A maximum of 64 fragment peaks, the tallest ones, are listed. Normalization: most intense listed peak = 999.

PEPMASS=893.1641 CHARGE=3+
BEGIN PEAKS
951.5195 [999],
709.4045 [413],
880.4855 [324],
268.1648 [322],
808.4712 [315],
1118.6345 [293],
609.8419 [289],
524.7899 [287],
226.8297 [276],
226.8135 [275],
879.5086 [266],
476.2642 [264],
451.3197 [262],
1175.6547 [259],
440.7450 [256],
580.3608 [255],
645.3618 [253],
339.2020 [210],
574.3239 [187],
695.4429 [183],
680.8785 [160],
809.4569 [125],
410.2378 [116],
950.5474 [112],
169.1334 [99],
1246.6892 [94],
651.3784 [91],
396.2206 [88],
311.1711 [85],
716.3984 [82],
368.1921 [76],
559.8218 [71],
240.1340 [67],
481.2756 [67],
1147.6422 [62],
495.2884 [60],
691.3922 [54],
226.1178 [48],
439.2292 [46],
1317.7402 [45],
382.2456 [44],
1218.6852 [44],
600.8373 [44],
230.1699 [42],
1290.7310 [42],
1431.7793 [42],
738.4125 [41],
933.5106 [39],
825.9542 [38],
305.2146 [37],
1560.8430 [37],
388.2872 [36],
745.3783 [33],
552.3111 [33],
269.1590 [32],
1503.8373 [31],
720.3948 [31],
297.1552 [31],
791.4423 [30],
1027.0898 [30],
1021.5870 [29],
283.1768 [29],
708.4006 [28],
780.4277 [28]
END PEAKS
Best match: [+304.2071]-W[+3.9949]GVSAAAPVAAAAAGPAAAVEEK[+304.2071] (0.90)
Molecular formula: C107[13C]14H195N27[15N]4O36 | Theoretical neutral mass: 2676.4732 Da | Explained intensity: 63% | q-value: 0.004 | Precursor neutral mass: 2676.470 Da
Fragment ions:
ion	m/z
b7	951.5195
y3	709.4045
b6	880.4855
APV internal	268.1648
y4	808.4712
y8	1118.6345
y5	879.5086
y1	451.3197
y9	1175.6547
y2	580.3608
AAPV internal	339.2020
b5	809.4569
PVAAA internal	410.2378
y6	950.5474
y10	1246.6892
b3	651.3784
y4-NH3²⁺	396.2206
AAAP internal	311.1711
y8²⁺	559.8218
AAP internal	240.1340
PVAAAA internal	481.2756
b9	1147.6422
b1	495.2884
y3-H2O	691.3922
AGP internal	226.1178
y11	1317.7402
b10	1218.6852
b13	1431.7793
b4	738.4125
b7-H2O	933.5106
cleaved tag	305.2146
b2	552.3111
b4-H2O	720.3948
AAGP internal	297.1552
b5-H2O	791.4423
y7	1021.5870

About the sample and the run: The digesting enzyme was trypsin. Instrument of acquisition: Orbitrap Fusion Lumos.